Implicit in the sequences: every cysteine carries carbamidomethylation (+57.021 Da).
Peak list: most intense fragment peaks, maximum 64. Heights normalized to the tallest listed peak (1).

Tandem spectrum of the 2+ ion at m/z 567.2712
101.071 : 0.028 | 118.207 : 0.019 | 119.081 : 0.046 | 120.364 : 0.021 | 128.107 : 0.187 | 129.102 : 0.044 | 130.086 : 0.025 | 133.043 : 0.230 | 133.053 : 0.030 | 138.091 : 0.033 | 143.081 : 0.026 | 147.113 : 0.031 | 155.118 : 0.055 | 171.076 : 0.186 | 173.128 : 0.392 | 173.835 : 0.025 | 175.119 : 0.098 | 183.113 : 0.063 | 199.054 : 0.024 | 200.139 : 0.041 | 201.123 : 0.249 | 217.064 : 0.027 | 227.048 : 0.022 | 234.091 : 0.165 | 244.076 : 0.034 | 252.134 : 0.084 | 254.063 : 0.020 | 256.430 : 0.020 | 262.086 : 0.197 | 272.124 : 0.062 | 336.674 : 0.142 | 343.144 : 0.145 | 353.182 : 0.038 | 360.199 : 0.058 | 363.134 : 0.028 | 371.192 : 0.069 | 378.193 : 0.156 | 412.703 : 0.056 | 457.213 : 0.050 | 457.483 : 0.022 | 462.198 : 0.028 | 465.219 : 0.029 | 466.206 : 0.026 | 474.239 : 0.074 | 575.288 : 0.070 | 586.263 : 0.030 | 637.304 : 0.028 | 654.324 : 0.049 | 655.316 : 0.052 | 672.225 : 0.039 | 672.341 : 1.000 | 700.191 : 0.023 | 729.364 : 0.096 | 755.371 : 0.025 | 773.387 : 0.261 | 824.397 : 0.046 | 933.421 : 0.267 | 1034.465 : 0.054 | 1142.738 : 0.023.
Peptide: VTCTPTNGQR
How sure: secure, 99%
Modified residues: only the fixed ones
Elemental formula: C44H76N16O17S
Mass error: -1.5 ppm
Explained intensity: 72%
Cleavages seen: 8 of 9
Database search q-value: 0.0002
Order not fixed by the main ion series: G8-Q9
Annotation:
101.071 : 0.028 imm(Q) | 118.207 : 0.019 none | 119.081 : 0.046 none | 120.364 : 0.021 none | 128.107 : 0.187 none | 129.102 : 0.044 none | 130.086 : 0.025 none | 133.043 : 0.230 imm(C(cam)) | 133.053 : 0.030 none | 138.091 : 0.033 none | 143.081 : 0.026 none | 147.113 : 0.031 none | 155.118 : 0.055 none | 171.076 : 0.186 none | 173.128 : 0.392 a(2) | 173.835 : 0.025 none | 175.119 : 0.098 y(1) | 183.113 : 0.063 b(2)-H2O | 199.054 : 0.024 none | 200.139 : 0.041 none | 201.123 : 0.249 b(2) | 217.064 : 0.027 none | 227.048 : 0.022 none | 234.091 : 0.165 TC-CO internal | 244.076 : 0.034 TC-H2O internal | 252.134 : 0.084 none | 254.063 : 0.020 none | 256.430 : 0.020 none | 262.086 : 0.197 TC internal | 272.124 : 0.062 none | 336.674 : 0.142 y(6)++ | 343.144 : 0.145 b(3)-H2O | 353.182 : 0.038 none | 360.199 : 0.058 y(3) | 363.134 : 0.028 TCT internal | 371.192 : 0.069 none | 378.193 : 0.156 y(7)-H2O++ | 412.703 : 0.056 none | 457.213 : 0.050 y(4)-NH3 | 457.483 : 0.022 none | 462.198 : 0.028 b(4) | 465.219 : 0.029 none | 466.206 : 0.026 none | 474.239 : 0.074 y(4) | 575.288 : 0.070 y(5) | 586.263 : 0.030 none | 637.304 : 0.028 none | 654.324 : 0.049 y(6)-H2O | 655.316 : 0.052 y(6)-NH3 | 672.225 : 0.039 none | 672.341 : 1.000 y(6) | 700.191 : 0.023 none | 729.364 : 0.096 none | 755.371 : 0.025 y(7)-H2O | 773.387 : 0.261 y(7) | 824.397 : 0.046 none | 933.421 : 0.267 y(8) | 1034.465 : 0.054 y(9) | 1142.738 : 0.023 none.

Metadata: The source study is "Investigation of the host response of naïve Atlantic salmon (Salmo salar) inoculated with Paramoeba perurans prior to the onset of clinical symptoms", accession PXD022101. The sample is from Salmo salar. Serum diluted in Tris/SDS buffer, reduced with DTT, FASP clean-up, iodoacetamide alkylation, trypsin digestion, C18 StageTip desalting; 60 min C18 nanoLC gradient, Q Exactive data-dependent top-12 HCD, label-free. The sample: material: blood serum. For digestion, trypsin was used. The mass spectrometer used was Q Exactive, with HCD as the fragmentation method.